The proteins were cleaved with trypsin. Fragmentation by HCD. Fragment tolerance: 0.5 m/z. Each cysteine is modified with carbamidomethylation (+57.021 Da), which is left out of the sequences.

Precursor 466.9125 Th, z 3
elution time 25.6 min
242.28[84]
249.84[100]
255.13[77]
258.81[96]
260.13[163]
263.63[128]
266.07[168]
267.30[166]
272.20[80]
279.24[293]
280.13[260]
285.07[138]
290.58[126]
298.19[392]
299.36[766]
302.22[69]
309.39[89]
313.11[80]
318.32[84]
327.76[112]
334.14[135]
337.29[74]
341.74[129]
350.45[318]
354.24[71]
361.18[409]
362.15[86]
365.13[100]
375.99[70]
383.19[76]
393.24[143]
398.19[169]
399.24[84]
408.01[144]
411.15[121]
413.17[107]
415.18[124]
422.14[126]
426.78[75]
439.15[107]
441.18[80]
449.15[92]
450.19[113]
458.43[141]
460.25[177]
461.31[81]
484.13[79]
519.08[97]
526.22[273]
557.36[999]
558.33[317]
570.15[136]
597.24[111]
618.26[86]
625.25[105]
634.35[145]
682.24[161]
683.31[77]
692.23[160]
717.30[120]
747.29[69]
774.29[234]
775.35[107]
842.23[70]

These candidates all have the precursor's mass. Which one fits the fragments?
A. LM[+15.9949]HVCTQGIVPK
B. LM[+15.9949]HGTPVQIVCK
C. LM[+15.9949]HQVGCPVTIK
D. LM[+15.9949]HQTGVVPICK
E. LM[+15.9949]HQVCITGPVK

Option C.

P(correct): 99%
Peak assignments:
260.13: y2
263.63: b4^2
279.24: y5^2
313.11: b5^2
341.74: b6^2
361.18: y3
362.15: y3+i
398.19: b3
422.14: b7^2
460.25: y4
526.22: b4
557.36: y5
558.33: y5+i
570.15: b10^2 or y10^2
597.24: a5
625.25: b5
682.24: b6
683.31: b6+i
717.30: y6
774.29: y7
775.35: y7+i
842.23: b7